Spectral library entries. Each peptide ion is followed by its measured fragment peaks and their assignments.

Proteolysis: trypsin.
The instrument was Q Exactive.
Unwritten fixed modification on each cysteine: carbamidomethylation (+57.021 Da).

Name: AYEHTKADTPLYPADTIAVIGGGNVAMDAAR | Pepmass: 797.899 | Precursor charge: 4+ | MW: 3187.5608
# Mass Relative Ion
1018.47 100 y11
1390.68 55 b12
634.30 43 y6
1774.82 43 b16
317.19 29 y3
1756.79 28
367.16 26
961.45 24 y10
284.12 23 int. PAD
385.17 21 int. ADTP
136.08 18 imm. Y
1132.56 17
175.12 16 y1
1131.55 14 y12
1958.92 12
169.10 10 int. PA
211.14 10 int. PL
1227.60 10 b11
837.40 8 b15^2+
432.22 8 y4
172.07 7 int. GN
183.15 6 int. PL-CO
563.26 6 y5
141.10 6 int. PA-CO
120.08 6
1362.66 5
904.42 5 y9
1017.47 5 b9
498.25 5 int. PADTI
1001.45 5 y11-NH3
443.90 5
110.07 5 imm. H
848.40 4
129.10 4
847.41 4 y8
171.11 4 int. AV
696.34 4
569.29 4 int. PADTIA
185.17 4
2888.92 4
//
Reliability: 0.99

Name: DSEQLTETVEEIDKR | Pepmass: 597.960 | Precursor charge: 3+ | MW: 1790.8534
# Mass Relative Ion
303.21 100 y2
789.41 53 y6
175.12 46 y1
102.06 45 imm. E
175.07 43 a2
989.52 40 y8
120.08 36
185.17 33
856.41 26
130.05 26
231.10 25 int. TE
660.37 24 y5
101.07 24 imm. Q
240.10 22 int. EQ-H2O
185.06 22 b2-H2O
129.10 18
314.10 16 b3-H2O
129.07 16
199.07 13
888.48 13 y7
203.10 13 int. TE-CO
258.11 12 int. EQ
510.25 11
442.58 11
1219.62 11 y10
197.13 11
136.08 10
785.38 10
203.07 10 b2
531.32 10 y4
967.46 9
1118.55 9
427.30 9
638.32 8
213.09 8 int. TE-H2O
771.39 8 y6-H2O
173.13 7
234.12 7
314.13 7
1161.91 7
//
Reliability: 0.99

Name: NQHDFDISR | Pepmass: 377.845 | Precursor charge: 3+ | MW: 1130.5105
# Mass Relative Ion
262.15 100 y2
120.08 66 imm. F
375.24 52 y3
175.12 40 y1
110.07 32 imm. H
542.33 28
490.26 27 y4
185.17 26
245.12 22 y2-NH3
419.13 18
158.09 16 y1-NH3
681.23 16
201.12 13 int. IS
249.10 13
221.10 12
364.12 11
297.19 10
752.36 10 y6
253.09 10 int. HD
461.14 10
637.33 10 y5
130.06 10
183.15 9
212.10 9
538.20 9
396.23 8
116.07 8
346.11 8
655.41 7
566.20 7
218.15 7
235.11 7
329.09 6
368.23 6
444.12 6
472.25 6 y4-H2O
269.61 6
357.22 6 y3-H2O
112.09 6 imm. R-NH3
276.11 6
//
Reliability: 0.99